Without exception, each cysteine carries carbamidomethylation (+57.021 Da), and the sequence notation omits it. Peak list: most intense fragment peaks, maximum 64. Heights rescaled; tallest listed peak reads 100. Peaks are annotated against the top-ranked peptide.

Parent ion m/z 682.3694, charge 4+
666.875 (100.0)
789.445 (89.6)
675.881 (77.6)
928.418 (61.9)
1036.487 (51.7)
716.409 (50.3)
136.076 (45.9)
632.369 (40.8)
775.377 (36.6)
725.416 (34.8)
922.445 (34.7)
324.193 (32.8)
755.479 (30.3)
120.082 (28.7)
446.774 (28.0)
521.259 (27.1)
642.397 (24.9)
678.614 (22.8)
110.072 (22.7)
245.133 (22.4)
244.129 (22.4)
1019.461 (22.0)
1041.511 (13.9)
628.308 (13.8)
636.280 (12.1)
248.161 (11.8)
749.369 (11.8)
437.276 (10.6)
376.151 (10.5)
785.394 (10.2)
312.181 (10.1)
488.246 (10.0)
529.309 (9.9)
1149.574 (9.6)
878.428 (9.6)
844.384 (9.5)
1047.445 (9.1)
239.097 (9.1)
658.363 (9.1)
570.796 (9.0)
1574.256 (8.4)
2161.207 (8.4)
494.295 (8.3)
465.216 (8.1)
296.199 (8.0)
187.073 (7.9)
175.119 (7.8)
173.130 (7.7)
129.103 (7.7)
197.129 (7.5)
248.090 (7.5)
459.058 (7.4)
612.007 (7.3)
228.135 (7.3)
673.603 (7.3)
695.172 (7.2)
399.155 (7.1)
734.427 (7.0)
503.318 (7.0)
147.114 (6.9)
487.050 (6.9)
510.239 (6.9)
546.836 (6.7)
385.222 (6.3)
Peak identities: 147.114: y1 +K, 248.161: y2 +T, 385.222: y3 +H, 628.308: y5 +QD, 775.377: y6 +F, 922.445: y7 +F, 1036.487: y8 +N, 1149.574: y9 +I, 529.309: b5, 642.397: b6 +I, 755.479: b7 +L, 446.774: b8(2+) +H, 503.318: b9(2+) +L, 546.836: b10(2+) +S, 632.369: b12(2+) +NG, 675.881: b13(2+) +S, 725.416: b14(2+) +V, 789.445: b15(2+) +Q, 129.103: y1-H2O, 1019.461: y8-NH3, 510.239: y8-NH3(2+), 666.875: b13-H2O(2+), 716.409: b14-H2O(2+), 228.135: internal-VQ, 244.129: internal-GSV, 110.072: imm. H, 120.082: imm. F
Assignment: TRSAIILHLSNGSVQINFFQDHTK
Certainty: 99%
Mods: none; Molecular formula: C121H192N36O36; Theoretical neutral mass: 2725.4300 Da; Mass error: +6.8 ppm; Matched intensity: 62%; Source protein: Serine/threonine-protein kinase PLK1 (PLK1, P53350); Position in protein: 517-540; Species: Homo sapiens; Observed mass: 2725.448 Da; Order taken from the database: T1-I5, N11-G12, Q20-D21

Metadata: Source species: Homo sapiens. Cleavage enzyme: trypsin. The technique used to fragment the peptides was HCD.